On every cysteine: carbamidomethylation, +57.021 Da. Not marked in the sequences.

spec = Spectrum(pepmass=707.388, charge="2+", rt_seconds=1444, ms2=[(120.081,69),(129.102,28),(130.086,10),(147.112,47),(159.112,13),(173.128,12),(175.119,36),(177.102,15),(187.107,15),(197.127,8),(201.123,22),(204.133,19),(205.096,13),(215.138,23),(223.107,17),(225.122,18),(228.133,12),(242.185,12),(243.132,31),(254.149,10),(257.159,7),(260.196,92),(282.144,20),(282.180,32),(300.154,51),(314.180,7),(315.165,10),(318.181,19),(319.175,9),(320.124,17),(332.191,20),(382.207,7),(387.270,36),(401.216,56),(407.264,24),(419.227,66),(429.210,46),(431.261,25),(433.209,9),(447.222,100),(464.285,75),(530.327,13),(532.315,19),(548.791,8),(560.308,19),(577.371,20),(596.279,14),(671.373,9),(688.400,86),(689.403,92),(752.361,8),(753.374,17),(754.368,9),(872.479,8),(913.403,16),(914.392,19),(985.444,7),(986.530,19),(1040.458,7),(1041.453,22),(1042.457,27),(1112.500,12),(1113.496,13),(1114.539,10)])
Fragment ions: y1-H2O (129.10); y1-NH3 (130.09); y1 (147.11); a2 (173.13); y2-NH3 (187.11); b2 (201.12); y2 (204.13); b3-H2O (282.18); y3-H2O (314.18); y3-NH3 (315.17); y3 (332.19); y4 (431.26); y5 (530.33); y10-H2O(2+) (548.79); y8 (872.48); y9 (986.53)
What it could be:
#1 ISVQNDNLVVQGK - 99%
Modified residues: none
Calculated mass: 1412.7623 Da
Share of listed intensity explained: 18%
Backbone bonds with an ion: 8 of 12
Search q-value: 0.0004
Precursor neutral mass: 1412.761 Da
Specificity: one end was not made by the enzyme

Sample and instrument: The analysed material came from Arabidopsis thaliana. Anthers at flower stages 12-15 were collected; proteins were immunoprecipitated via the FLAG or GFP tag and analysed by LC-MS/MS on an LTQ instrument. Sample conditions: material: anthers; time: flower stage 12-15; genotype: QQS overexpression (35S:QQS-GFP); extract: anti-GFP immunoprecipitation. Proteolysis: trypsin. MS/MS on LTQ, fragmentation by HCD.